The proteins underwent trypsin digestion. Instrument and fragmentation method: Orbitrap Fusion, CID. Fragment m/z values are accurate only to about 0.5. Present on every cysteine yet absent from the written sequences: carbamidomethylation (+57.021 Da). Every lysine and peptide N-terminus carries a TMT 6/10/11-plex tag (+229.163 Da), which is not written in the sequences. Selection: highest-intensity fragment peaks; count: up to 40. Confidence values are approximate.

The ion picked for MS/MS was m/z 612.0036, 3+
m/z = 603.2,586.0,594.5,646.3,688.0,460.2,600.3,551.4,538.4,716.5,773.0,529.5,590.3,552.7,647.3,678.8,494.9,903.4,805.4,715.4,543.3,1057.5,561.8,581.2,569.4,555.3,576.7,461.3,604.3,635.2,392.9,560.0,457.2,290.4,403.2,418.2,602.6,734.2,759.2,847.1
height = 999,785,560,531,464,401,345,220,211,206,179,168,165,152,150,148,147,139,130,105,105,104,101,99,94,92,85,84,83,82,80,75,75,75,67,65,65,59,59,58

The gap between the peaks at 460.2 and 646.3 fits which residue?
The spacing of 186.1 matches tryptophan (W), whose residue mass is 186.1.

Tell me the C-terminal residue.
The residue is arginine (R).

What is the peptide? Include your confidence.
1. TIVATSEGSLWGLDR 99%

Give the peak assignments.
mz,ion
586.0,b10-18^2
594.5,b10^2
646.3,y5
688.0,b11^2
460.2,y4
551.4,y10-18^2
538.4,b9^2
716.5,b12^2
773.0,b13^2
529.5,b9-18^2
647.3,y5 isotope
678.8,b11-18^2
494.9,b8^2
903.4,y8
715.4,b5
543.3,b3
1057.5,b9-18
461.3,y4 isotope
457.2,b7-18^2
403.2,y3
759.2,y6